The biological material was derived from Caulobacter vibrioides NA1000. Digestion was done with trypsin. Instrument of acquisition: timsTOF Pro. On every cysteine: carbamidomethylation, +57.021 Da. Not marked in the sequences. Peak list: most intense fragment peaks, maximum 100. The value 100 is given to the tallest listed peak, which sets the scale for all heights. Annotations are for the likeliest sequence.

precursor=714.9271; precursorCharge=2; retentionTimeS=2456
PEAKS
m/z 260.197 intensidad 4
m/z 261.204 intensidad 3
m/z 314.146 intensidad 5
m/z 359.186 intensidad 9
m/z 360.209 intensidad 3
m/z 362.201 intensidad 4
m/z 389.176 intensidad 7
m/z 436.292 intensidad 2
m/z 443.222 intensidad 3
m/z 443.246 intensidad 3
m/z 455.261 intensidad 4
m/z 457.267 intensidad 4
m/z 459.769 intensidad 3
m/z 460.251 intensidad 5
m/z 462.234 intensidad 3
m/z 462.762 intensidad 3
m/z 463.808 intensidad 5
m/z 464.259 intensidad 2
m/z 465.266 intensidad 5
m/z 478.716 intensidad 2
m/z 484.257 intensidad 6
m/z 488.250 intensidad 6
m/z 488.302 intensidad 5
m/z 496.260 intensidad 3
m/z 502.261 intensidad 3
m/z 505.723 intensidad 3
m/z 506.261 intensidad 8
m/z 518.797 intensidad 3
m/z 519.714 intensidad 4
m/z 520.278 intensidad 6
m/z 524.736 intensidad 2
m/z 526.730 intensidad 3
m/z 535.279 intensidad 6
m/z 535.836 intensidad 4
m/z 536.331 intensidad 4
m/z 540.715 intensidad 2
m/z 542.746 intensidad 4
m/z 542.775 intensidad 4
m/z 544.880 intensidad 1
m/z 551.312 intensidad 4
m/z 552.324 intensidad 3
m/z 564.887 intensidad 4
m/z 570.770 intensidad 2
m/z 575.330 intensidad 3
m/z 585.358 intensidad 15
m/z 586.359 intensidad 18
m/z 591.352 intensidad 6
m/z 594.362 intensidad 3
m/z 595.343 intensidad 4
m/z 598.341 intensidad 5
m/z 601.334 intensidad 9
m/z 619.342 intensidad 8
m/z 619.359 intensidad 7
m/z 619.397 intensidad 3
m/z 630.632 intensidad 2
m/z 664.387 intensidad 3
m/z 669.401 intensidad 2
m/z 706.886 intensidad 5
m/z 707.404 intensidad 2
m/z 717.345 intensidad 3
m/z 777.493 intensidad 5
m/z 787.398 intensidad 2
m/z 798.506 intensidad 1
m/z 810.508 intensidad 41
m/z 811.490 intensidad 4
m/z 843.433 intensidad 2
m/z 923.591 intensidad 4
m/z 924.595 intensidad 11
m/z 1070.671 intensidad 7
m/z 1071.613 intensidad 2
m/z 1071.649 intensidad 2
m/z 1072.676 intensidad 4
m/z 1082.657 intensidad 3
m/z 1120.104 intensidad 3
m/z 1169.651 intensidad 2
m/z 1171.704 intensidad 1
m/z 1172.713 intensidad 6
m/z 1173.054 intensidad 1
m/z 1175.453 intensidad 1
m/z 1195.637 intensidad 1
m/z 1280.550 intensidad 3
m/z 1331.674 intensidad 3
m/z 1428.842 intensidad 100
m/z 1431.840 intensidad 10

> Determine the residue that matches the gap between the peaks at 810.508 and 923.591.
A residue mass of 113.084, that of leucine or isoleucine (L/I), matches the observed gap of 113.083.

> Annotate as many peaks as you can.
260.20 [y2 +IK], 488.30 [y4 +ID], 585.36 [y5 +P], 810.51 [y7 +PK], 923.59 [y8 +L], 1070.67 [y9 +F], 535.84 [y9++], 1171.70 [y10 +T], 586.36 [y10++], 359.19 [b4], 506.26 [b5 +F], 619.34 [b6 +L], 1169.65 [b11], 488.25 [b5-H2O], 601.33 [b6-H2O], 462.76 [b9-NH3++], 591.35 [a6], 1428.84 [precursor], 436.29 [int(LPKP)]

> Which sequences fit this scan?
TGVTFLPKPIDIK - 99%

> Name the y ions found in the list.
y2, y4, y5, y7, y8, y9 and y10.

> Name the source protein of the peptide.
histidine kinase (cckA, A0A0H3C8Q4), residues 666 to 678.